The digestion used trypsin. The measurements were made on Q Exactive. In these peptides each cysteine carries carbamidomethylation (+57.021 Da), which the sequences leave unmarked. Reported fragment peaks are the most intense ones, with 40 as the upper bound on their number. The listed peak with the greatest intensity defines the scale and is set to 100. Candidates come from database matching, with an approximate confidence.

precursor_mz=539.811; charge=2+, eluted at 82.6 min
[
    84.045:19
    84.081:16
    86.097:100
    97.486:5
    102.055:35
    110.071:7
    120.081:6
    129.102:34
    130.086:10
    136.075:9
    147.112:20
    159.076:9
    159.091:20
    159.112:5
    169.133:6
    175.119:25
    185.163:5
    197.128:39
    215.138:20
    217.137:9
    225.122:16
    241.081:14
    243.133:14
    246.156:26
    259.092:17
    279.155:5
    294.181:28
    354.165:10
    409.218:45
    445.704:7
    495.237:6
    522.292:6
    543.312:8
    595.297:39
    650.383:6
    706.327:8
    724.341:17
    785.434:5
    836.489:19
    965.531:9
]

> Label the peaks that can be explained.
84.045 imm. E-H2O, 84.081 imm. K-NH3, 86.097 imm. L/I, 102.055 imm. E, 120.081 imm. F, 129.102 y1-H2O, 130.086 y1-NH3, 147.112 y1, 215.138 a2, 225.122 b2-H2O, 243.133 b2, 294.181 y2, 522.292 y4, 650.383 y5, 785.434 b7, 836.489 y7, 965.531 y8

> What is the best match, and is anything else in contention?
IESVKLDFK
Assignment confidence: 0.99
Other candidates: -

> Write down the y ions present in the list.
y1, y2, y4, y5, y7 and y8.

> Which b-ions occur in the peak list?
b2 and b7.

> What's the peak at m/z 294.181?
The ion y2 accounts for m/z 294.181: the last 2 residues (FK), charge 1+.